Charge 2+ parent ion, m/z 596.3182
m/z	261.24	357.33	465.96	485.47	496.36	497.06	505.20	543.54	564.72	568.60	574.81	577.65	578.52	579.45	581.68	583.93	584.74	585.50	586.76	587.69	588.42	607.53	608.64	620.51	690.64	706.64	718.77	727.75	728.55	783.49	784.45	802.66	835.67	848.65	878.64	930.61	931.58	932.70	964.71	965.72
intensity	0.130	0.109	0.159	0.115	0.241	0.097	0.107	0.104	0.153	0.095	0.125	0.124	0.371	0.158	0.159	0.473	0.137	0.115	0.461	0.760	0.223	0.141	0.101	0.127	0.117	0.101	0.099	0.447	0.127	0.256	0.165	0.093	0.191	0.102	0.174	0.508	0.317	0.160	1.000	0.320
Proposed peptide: NIEEVVM[Oxidation]TLK, 99%
Modifications: oxidation on M7
Molecular formula: C51H90N12O18S
Calculated monoisotopic mass: 1190.6217 Da
Mass error: +0.1 ppm
Bond coverage: 4 of 9
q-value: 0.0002
Order taken from the database: N1-I2, V6-K10
Peak identities: 607.53 is y5 | 706.64 is y6 +V | 835.67 is y7 +E | 964.71 is y8 +E | 357.33 is b3 +NIE | 587.69 is parent-H2O++ | 965.72 is y8 13C

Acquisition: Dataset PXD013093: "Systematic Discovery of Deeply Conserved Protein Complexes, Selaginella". Organism(s): Selaginella moellendorffii. Conditions of this sample: run type: fraction series; material: green tissue; extract: native protein extract, size exclusion chromatography; fraction: SEC fraction 03. Proteolysis: trypsin. Instrument = Orbitrap Fusion Lumos. MS2 resolution: low (0.5 m/z tolerance).